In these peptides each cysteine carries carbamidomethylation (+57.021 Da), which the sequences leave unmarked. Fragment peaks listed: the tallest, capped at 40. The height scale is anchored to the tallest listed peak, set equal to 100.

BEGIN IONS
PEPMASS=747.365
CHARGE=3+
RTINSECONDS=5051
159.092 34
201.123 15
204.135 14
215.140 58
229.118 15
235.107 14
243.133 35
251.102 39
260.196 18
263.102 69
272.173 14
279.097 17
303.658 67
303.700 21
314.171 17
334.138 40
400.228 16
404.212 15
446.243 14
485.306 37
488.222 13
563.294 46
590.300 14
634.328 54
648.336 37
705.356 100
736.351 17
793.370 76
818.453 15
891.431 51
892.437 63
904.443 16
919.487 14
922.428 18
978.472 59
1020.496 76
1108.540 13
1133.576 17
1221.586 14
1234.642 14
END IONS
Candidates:
#1 KVSEEYGVQLESWGPFAEGK [0.99]
PTMs: none; Calculated mass: 2239.0797 Da; Intensity explained: 50%; Cleavages seen: 11 of 19; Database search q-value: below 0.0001; From protein: Aldo/keto reductase (IGS65_004615, A0AAX1K4W7); Protein positions: 160-179; Protein's organism: Streptococcus mutans; Neutral mass: 2239.073 Da
Fragment matches: {"imm. W": 159.092, "y2": 204.135, "internal-LE-CO": 215.140, "internal-LE": 243.133, "y4": 404.212, "y6": 648.336, "y7": 705.356, "b6": 736.351, "b7": 793.370, "y8": 891.431, "b8": 892.437, "y9": 978.472, "b9": 1020.496, "b10": 1133.576}

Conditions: Biological source: Streptococcus mutans serotype C. The sample: material: cytoplasmic membrane; medium: Terleckyj defined medium; genotype: wild type. Peptides were produced with trypsin as the protease. These spectra were measured on Q Exactive HF.